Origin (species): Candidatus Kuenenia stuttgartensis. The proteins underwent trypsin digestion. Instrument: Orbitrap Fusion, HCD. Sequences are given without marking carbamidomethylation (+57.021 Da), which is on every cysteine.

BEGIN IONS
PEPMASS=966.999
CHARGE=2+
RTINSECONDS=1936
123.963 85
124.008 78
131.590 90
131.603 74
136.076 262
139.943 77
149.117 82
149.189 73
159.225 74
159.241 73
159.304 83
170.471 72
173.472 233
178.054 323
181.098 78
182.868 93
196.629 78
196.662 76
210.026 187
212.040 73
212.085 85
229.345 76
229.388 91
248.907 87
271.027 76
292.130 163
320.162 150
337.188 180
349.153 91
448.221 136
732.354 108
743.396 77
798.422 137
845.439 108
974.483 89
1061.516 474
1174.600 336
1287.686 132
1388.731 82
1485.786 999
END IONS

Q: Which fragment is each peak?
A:
y13	1485.786
y9	1061.516
y10	1174.600
imm Y	136.076
internal-YQ	292.130
b3	320.162
y14-18^2	798.422
b4	448.221
y11	1287.686
y6	732.354
y7	845.439
internal-GYQ	349.153
y8	974.483
y12	1388.731
y13^2	743.396

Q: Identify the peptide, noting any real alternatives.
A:
1) VGYQPTLLSELAEVEER (very strong)